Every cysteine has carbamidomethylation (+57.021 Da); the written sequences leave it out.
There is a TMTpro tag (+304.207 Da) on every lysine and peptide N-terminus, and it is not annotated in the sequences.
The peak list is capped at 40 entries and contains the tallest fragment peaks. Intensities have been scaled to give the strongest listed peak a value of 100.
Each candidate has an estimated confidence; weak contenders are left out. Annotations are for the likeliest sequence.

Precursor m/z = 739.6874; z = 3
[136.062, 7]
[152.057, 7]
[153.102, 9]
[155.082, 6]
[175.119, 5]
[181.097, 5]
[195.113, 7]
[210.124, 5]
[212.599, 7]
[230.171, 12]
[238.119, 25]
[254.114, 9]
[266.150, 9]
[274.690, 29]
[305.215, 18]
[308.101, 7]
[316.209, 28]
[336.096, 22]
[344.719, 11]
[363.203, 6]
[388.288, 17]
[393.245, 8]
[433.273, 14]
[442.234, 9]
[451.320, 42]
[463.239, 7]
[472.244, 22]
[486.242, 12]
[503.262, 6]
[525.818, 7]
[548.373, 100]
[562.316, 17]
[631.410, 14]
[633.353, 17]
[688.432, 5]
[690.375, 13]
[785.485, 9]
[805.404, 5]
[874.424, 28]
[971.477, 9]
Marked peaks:
- y1 +K, 451.320
- y2 +P, 548.373
- y2(2+), 274.690
- y5(2+) +PGT(ph), 442.234
- b1 +Q, 433.273
- b2 +E, 562.316
- b3 +A, 633.353
- b4 +G, 690.375
- b5 +D, 805.404
- y3-H3PO4, 631.410
- y3-H3PO4(2+), 316.209
- y4-H3PO4, 688.432
- y4-H3PO4(2+), 344.719
- y5-H3PO4, 785.485
- y5-H3PO4(2+), 393.245
- y8-H3PO4(2+), 525.818
- b6-H3PO4, 874.424
- b7-H3PO4, 971.477
- internal PG, 155.082
- internal PP, 195.113
- internal PPA, 266.150
- internal PGT(ph), 336.096
- internal PPPA, 363.203
- tag ion, 305.215
Best candidate: QEAGDS(ph)PPPAPGT(ph)PK (prob. 0.99)
Modifications: phosphorylation on S6 and phosphorylation on T13 | Chemical formula: C78[13C]14H149N19[15N]4O35P2 | Monoisotopic mass: 2216.0413 Da | Matched intensity: 73% | Cleavages seen: 8 of 14 | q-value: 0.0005 | From protein: Transcription initiation factor TFIID subunit 6 (Taf6, Q62311) | Precursor neutral mass: 2216.040 Da

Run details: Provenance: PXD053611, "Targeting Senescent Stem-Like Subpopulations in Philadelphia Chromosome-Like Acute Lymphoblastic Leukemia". The biological material was derived from Mus musculus. The sample: run type: fraction series; material: leukemia cells from xenograft; health: CRLF2-rearranged Ph-like B-cell acute lymphoblastic leukemia; treatment: ruxolitinib in vivo; extract: TiO2 phosphopeptide enrichment; mixed channels: ruxolitinib 0, 3, 7, 28, 56 days in two xenograft models; fraction: 10. The protease used was trypsin. Tandem mass spectra were obtained on Q Exactive HF by means of HCD fragmentation.